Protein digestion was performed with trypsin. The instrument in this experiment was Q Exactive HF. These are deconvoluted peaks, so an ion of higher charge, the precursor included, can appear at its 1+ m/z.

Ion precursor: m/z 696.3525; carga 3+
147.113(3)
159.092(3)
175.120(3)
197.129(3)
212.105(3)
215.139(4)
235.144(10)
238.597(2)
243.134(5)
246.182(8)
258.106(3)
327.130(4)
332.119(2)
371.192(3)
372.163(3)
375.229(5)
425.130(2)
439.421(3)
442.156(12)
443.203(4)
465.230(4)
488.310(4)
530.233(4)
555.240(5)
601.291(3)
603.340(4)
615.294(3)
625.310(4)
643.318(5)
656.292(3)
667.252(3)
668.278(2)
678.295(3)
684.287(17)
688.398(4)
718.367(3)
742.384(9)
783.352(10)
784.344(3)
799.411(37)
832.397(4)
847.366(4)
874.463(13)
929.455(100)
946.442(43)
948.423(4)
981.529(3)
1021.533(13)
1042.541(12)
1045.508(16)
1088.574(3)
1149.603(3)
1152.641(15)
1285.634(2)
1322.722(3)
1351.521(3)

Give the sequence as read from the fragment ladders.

Given a precursor m/z of 696.3525 and a charge of 3+, the neutral mass equals 2086.036 Da.

Start at 19.018 (water plus a proton) and follow the y series from the C-terminus:
y1 147.113: +128.095 = K
y2 246.182: +99.069 = V
y3 375.229: +129.047 = E
y4 488.310: +113.081 = L/I
y5 603.340: +115.030 = D
y6 718.367: +115.027 = D
y7 832.397: +114.030 = N
y8 929.455: +97.058 = P
y9 1042.541: +113.086 = L/I
Step from the last y ion to MH+: 1044.50 = residues left unassigned

b ladder, read from the N-terminal end, beginning with a proton (1.007):
b(n) 372.163: +371.156 = residues left unassigned
b(n) 443.203: +71.040 = A
b(n) 530.233: +87.030 = S
b(n) 643.318: +113.085 = L/I
b(n) 742.384: +99.066 = V
b(n) 799.411: +57.027 = G
b(n) 946.442: +147.031 = M(+15.99)
b(n) 1045.508: +99.066 = V

What the steps support is <371.156>ASLVGM[+15.9949]VLPNDDLEVK; they leave the rest open. L is written for L/I.

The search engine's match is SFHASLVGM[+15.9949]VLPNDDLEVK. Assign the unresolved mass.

SFH accounts for the 371.156 gap (calc. 371.159).
Total: 2086.040 Da calculated, 2086.036 Da from the precursor.

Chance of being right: 0.99
Fragment ions: 147.113: y1, 212.105: PN internal, 215.139: LE-CO internal, 243.134: LE internal, 246.182: y2, 327.130: PND internal, 372.163: b3, 375.229: y3, 442.156: PNDD internal, 443.203: b4, 465.230: y8(2+), 488.310: y4, 530.233: b5, 555.240: PNDDL internal, 603.340: y5, 625.310: b6-H2O, 643.318: b6, 684.287: PNDDLE internal, 718.367: y6, 742.384: b7, 799.411: b8, 832.397: y7, 929.455: y8, 946.442: b9, 1042.541: y9, 1045.508: b10